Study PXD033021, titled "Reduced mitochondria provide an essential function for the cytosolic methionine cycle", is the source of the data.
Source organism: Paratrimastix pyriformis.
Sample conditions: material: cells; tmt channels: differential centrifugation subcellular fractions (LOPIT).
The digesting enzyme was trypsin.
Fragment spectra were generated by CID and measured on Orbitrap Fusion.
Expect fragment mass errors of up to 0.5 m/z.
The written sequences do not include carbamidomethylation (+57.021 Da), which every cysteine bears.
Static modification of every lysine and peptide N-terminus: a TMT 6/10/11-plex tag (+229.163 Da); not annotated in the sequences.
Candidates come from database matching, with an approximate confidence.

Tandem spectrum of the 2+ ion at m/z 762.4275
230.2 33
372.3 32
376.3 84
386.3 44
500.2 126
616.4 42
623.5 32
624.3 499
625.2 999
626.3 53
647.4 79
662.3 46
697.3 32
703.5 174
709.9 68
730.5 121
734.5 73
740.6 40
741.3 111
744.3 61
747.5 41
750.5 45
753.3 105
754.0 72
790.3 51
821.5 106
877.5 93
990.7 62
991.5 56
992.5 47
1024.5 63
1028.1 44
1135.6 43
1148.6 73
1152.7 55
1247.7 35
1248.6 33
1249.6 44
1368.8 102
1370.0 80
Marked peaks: 376.3 y1; 703.5 y4; 877.5 y6; 1024.5 y7; 1152.7 y8; 372.3 b2; 500.2 b3; 647.4 b4; 734.5 b5; 821.5 b6; 1148.6 b9; 1135.6 y8-NH3; 753.3 p-H2O++
Suggested sequence: AAQFSSPTEK
ID confidence: 99%
Other candidates: -
Modifications: only the fixed ones
Theoretical neutral mass: 1522.8397 Da
Matched intensity: 28%
Bonds covered: 6 of 9
Observed mass: 1522.840 Da
Termini: one end was not made by the enzyme
Stretches of unproven order: A1-A2, P7-E9